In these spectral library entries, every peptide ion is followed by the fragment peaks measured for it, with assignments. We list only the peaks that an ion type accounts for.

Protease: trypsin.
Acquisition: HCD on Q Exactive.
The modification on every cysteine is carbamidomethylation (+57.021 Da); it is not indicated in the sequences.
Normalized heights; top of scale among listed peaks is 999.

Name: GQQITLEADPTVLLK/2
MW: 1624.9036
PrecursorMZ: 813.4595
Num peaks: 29
129.102 361 y1-H2O
130.086 174 y1-NH3
147.113 282 y1
158.092 97 a2
169.061 349 b2-NH3
173.129 110 internal-TV-CO
185.165 131 internal-VL-CO
186.087 712 b2
187.144 84 internal-IT-CO
197.129 83 internal-IT-H2O
201.124 134 internal-TV
213.160 94 internal-VL
214.155 243 internal-QI-CO
215.140 200 internal-IT
242.150 100 internal-QI
260.196 142 y2
280.166 148 internal-PTV-H2O
297.119 383 b3-NH3
298.176 247 internal-PTV
314.145 621 b3
373.280 170 y3
411.259 298 internal-PTVL
670.450 999 y6
785.480 159 y7
856.515 195 y8
985.560 243 y9
1098.638 217 y10
1199.685 388 y11
1312.771 130 y12
P(correct): 99%

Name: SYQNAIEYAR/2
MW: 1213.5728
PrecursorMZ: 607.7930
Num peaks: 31
84.045 284 imm(E-H2O)
86.097 295 imm(L/I)
87.056 91 imm(N)
101.071 404 imm(Q)
102.055 41 imm(E)
112.087 28 imm(R-NH3)
136.076 429 imm(Y)
158.092 65 y1-NH3
175.119 273 y1
186.087 30 internal-NA
215.139 52 internal-IE-CO
223.108 999 a2
229.129 52 y2-NH3
243.108 59 internal-QN
243.132 35 internal-IE
246.155 79 y2
251.102 111 b2
292.127 56 internal-YQ
314.145 59 internal-QNA
392.190 75 y3-NH3
409.219 241 y3
473.740 152 y8-H2O++
520.247 37 y4-H2O
538.262 376 y4
564.238 42 b5
651.346 287 y5
722.381 280 y6
819.398 72 y7-NH3
836.426 463 y7
947.458 176 y8-NH3
964.485 223 y8
P(correct): 99%

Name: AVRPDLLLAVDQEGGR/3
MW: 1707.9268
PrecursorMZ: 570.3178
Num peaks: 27
143.118 227 a2
157.134 72 internal-LA-CO
158.093 95 y1-NH3
171.112 70 b2
175.119 268 y1
185.128 79 internal-LA
213.087 87 internal-PD
244.094 87 internal-DQ
264.629 100 y5-H2O++
289.161 285 y3
327.212 69 b3
418.204 177 y4
528.252 97 y5-H2O
529.237 176 y5-NH3
539.293 502 b5
546.262 513 y5
652.377 683 b6
661.289 744 y6
737.467 249 a7
760.358 540 y7
765.461 999 b7
831.394 442 y8
850.548 118 a8
878.541 322 b8
921.587 179 a9
944.479 137 y9
949.578 285 b9
P(correct): 99%